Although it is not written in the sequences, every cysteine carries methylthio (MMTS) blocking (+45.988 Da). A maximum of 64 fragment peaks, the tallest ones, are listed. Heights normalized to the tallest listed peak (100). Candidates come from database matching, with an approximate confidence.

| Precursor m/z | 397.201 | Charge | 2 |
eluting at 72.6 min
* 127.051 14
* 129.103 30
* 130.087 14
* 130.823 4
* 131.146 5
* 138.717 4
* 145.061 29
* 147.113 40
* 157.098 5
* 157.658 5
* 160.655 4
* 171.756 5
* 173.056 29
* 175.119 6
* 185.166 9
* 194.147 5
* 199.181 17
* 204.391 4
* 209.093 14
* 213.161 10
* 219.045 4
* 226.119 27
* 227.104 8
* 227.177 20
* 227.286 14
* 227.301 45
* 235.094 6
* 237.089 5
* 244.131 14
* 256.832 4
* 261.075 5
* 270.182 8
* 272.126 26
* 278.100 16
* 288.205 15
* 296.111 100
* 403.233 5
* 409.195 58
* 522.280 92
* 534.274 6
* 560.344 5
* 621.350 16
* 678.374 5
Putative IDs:
1. DGVLLCK, very high
Elemental formula: C33H60N8O10S2 | Calculated monoisotopic mass: 792.3874 Da | Explained intensity: 71% | Bonds covered: 6 of 6 | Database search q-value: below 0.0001 | Order taken from the database: none
Assignments: 129.103 = y1-H2O | 130.087 = y1-NH3 | 145.061 = a2 | 147.113 = y1 | 157.098 = internal GV | 173.056 = b2 | 185.166 = internal VL-CO | 199.181 = internal LL-CO | 213.161 = internal VL | 227.177 = internal LL | 244.131 = a3 | 270.182 = internal GVL | 272.126 = b3 | 278.100 = y2-H2O | 296.111 = y2 | 409.195 = y3 | 522.280 = y4 | 621.350 = y5 | 678.374 = y6

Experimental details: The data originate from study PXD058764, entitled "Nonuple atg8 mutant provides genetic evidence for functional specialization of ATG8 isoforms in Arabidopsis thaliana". The sample derives from Arabidopsis thaliana. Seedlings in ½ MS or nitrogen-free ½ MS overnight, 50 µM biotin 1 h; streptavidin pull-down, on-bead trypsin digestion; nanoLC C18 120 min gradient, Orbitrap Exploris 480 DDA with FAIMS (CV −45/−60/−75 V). Sample conditions: strain: Col-0; material: seedlings, 7-day-old; extract: streptavidin pull-down of biotinylated proteins, on-bead trypsin digest. Cleaved with trypsin. Which instrument and fragmentation? Orbitrap Exploris 480 and HCD.